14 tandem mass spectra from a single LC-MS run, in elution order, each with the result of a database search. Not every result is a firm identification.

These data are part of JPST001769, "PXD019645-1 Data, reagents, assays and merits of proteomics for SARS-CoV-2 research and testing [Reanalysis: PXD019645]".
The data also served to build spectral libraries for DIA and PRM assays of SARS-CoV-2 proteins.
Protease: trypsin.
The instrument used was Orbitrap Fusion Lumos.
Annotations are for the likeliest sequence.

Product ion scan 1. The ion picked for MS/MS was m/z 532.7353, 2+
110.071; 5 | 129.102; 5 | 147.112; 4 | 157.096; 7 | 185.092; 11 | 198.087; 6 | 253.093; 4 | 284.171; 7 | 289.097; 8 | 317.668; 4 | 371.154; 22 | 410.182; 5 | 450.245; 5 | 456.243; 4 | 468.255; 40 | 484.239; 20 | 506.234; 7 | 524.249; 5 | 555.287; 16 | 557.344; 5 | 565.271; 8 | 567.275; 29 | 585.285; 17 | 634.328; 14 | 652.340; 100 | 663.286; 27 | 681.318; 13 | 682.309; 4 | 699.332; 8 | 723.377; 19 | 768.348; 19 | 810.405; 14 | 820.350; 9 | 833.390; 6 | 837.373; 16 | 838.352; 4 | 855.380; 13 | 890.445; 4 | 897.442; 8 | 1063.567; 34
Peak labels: 289.097 b3 | 663.286 y6 | 833.390 y8
Rank 1: AC[Carbamidomethyl]GLPSGSC[Carbamidomethyl]R, about even

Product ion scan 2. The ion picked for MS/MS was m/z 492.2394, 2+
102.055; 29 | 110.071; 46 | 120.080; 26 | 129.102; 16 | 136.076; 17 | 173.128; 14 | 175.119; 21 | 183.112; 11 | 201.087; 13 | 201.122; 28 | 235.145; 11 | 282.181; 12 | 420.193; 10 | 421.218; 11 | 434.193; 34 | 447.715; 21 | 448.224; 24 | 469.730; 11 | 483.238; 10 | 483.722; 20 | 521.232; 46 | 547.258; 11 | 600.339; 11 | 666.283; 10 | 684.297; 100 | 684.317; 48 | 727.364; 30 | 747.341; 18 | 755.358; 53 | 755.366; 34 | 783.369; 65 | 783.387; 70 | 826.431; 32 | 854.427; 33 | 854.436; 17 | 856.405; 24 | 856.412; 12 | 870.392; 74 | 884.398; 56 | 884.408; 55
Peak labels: -
Rank 1: no reliable match

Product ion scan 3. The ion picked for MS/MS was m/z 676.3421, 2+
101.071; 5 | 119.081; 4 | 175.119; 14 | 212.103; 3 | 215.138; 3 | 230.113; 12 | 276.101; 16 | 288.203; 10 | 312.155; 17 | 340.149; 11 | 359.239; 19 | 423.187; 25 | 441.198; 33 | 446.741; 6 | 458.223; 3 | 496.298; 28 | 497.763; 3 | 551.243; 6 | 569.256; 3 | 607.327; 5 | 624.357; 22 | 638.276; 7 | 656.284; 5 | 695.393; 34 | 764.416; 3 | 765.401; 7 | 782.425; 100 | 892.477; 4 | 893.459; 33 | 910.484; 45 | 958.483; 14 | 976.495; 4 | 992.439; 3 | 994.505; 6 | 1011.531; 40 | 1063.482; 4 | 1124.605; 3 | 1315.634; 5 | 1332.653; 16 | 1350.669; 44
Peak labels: -
Rank 1: none found

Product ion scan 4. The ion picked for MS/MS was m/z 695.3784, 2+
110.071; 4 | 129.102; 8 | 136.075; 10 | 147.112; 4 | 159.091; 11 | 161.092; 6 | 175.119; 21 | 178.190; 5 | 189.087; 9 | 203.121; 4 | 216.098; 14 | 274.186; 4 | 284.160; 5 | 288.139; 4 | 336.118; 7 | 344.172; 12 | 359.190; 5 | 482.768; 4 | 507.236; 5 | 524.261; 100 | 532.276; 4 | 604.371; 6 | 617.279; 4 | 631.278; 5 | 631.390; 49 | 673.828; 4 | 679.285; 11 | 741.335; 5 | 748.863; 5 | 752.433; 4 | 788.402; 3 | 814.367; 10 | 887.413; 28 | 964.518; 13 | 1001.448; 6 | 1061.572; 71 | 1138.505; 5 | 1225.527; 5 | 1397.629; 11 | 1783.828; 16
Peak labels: 110.071 imm. H | 175.119 y1 | 216.098 b2 | 274.186 y2 | 482.768 y8 2+ | 752.433 y6 | 964.518 y8 | 1061.572 y9
Rank 1: TNLPPDHLVEVR, highly likely
Cleavages seen: 6 of 11
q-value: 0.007

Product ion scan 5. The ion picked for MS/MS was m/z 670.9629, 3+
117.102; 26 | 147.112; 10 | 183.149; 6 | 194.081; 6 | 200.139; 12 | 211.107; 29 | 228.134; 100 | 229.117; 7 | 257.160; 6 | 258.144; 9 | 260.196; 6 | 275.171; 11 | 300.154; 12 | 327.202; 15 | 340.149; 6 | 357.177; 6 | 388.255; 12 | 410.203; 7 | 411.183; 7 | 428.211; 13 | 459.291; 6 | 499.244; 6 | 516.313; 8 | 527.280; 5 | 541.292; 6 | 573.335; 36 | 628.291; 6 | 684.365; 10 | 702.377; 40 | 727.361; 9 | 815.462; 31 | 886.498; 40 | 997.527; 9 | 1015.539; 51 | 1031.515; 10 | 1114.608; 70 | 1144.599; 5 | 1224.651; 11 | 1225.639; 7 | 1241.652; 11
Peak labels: -
Rank 1: no confident match

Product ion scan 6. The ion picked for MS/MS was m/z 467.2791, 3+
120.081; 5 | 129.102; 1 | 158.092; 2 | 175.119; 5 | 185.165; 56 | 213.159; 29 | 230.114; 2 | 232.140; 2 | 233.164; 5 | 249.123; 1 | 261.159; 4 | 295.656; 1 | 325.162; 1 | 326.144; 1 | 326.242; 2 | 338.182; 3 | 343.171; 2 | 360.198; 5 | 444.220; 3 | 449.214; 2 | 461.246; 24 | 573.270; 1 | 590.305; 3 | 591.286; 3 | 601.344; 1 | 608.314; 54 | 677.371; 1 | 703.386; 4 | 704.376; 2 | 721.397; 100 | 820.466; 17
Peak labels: -
Rank 1: unassigned

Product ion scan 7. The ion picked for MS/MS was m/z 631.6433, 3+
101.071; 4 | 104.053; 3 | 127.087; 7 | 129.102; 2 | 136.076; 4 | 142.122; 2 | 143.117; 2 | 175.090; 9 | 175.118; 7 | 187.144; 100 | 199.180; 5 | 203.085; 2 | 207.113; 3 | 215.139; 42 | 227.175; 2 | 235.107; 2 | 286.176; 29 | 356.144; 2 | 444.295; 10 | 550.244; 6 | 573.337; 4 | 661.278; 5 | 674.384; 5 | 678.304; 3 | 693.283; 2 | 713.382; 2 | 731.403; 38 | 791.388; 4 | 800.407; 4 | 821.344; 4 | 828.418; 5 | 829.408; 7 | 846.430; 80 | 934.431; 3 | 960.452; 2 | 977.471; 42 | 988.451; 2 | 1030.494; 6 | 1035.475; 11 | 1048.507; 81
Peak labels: -
Rank 1: unknown

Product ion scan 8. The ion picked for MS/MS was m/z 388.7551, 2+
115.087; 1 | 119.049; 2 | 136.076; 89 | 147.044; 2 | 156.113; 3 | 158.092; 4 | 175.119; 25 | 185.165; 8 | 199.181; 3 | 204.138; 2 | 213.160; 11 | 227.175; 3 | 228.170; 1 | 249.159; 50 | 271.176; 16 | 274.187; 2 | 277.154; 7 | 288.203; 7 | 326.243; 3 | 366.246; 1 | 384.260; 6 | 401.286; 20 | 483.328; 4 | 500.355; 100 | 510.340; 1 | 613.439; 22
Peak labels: -
Rank 1: unassigned

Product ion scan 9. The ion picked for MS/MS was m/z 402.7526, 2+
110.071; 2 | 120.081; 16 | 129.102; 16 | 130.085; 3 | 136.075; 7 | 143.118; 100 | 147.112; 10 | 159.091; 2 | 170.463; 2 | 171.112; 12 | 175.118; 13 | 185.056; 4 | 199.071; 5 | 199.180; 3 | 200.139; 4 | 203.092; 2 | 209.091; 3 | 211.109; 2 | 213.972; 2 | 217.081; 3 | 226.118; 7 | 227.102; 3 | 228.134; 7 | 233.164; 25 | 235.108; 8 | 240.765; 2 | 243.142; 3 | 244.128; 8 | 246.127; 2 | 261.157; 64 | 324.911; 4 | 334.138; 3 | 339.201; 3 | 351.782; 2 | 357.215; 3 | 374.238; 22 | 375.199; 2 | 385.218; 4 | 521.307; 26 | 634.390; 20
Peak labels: 120.081 imm. F | 129.102 y1-H2O | 130.085 y1-NH3 | 143.118 a2 | 147.112 y1 | 171.112 b2 | 200.139 internal-IN-CO | 228.134 internal-IN | 244.128 y2-NH3 | 261.157 y2 | 357.215 y3-NH3 | 374.238 y3 | 375.199 internal-FIN | 521.307 y4 | 634.390 y5
Rank 1: GLLFINK, more likely than not; alternatively GILFLNK, less likely

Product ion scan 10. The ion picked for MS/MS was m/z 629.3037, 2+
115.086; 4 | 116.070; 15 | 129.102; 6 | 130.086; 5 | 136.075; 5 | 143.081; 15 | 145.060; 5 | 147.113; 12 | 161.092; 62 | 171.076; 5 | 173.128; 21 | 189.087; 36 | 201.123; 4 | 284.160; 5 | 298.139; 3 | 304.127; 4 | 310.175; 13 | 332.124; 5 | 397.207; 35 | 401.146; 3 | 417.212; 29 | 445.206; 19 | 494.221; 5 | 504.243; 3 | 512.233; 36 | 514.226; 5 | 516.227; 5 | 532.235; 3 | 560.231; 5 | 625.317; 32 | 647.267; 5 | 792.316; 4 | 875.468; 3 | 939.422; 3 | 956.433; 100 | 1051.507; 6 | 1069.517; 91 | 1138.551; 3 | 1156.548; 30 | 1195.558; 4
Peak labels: -
Rank 1: no reliable match

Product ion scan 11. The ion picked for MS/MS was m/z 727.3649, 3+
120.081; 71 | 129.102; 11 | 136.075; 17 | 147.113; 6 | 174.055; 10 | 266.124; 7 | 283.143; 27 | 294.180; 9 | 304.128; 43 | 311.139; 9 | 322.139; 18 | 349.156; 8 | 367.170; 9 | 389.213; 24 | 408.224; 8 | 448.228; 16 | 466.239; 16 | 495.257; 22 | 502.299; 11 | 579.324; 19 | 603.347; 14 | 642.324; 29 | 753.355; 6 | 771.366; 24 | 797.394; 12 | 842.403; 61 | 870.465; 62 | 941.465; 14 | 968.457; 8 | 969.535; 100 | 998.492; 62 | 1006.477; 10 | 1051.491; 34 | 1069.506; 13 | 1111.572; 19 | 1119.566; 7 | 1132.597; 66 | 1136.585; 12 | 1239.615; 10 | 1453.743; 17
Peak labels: -
Rank 1: unidentified

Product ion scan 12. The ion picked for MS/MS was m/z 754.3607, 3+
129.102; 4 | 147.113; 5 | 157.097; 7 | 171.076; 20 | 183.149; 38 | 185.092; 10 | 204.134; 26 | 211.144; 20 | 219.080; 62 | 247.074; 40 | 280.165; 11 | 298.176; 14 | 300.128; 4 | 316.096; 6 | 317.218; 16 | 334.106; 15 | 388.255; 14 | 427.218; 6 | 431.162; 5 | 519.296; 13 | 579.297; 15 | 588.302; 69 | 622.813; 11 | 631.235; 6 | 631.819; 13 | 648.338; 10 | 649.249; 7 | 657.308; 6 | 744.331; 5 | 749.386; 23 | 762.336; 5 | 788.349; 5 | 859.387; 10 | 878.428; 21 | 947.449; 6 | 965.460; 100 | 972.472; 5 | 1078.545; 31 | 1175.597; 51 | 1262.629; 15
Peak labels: -
Rank 1: unidentified

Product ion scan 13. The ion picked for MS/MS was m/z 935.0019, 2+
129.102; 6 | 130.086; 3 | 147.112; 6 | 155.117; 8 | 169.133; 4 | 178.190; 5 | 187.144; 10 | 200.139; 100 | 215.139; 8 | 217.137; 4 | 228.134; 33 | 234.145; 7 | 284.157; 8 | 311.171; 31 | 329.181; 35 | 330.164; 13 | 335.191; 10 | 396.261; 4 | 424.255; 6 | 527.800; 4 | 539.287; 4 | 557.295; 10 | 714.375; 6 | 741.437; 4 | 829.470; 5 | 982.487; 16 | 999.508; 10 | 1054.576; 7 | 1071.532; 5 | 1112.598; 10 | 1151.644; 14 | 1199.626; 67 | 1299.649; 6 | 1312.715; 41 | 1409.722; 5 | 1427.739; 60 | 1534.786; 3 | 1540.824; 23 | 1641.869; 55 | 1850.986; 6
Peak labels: -
Rank 1: unknown

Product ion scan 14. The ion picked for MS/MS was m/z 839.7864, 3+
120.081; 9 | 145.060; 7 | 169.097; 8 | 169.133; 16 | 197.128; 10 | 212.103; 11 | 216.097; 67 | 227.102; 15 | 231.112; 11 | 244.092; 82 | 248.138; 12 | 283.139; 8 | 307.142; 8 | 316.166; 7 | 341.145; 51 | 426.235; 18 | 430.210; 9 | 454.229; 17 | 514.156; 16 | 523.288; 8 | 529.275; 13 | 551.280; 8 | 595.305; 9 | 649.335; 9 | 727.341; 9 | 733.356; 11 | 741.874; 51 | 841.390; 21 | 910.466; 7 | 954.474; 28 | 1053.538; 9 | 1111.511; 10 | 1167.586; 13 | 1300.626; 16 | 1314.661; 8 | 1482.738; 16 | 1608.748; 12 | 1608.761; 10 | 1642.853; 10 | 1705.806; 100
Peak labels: -
Rank 1: unknown